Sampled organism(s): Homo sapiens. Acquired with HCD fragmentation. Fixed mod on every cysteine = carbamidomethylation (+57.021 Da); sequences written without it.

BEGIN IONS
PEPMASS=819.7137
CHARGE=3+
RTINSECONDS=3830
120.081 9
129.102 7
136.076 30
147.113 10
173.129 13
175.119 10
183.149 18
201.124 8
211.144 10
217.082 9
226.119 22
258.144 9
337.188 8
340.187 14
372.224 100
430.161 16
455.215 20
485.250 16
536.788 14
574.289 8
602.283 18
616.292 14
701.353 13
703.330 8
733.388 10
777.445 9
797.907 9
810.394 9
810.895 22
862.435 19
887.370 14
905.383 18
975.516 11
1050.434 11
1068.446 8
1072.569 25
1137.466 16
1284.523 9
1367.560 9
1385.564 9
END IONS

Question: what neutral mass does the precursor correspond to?
2456.119 Da, where the mass equals 3 times (m/z − 1.00728).

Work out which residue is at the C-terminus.
K, that is, lysine.

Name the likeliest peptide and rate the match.
SIFHMSDSYSETPLEDFVPQK - 99%

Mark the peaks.
- F immonium, 120.081
- y1-H2O, 129.102
- Y immonium, 136.076
- y1, 147.113
- a2, 173.129
- internal PL-CO, 183.149
- b2, 201.124
- internal PL, 211.144
- internal SE, 217.082
- internal PQ, 226.119
- y2-NH3, 258.144
- internal PLE, 340.187
- y3, 372.224
- internal PLED, 455.215
- b4, 485.250
- y9 2+, 536.788
- internal PLEDF, 602.283
- b5, 616.292
- internal PLEDFV, 701.353
- b6, 703.330
- y6, 733.388
- y7, 862.435
- b8-H2O, 887.370
- b8, 905.383
- y8, 975.516
- b9-H2O, 1050.434
- b9, 1068.446
- y9, 1072.569
- b10-H2O, 1137.466
- b11, 1284.523
- b12-H2O, 1367.560
- b12, 1385.564

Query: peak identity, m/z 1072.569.
m/z 1072.569 is y9: the last 9 residues (PLEDFVPQK), charge 1+.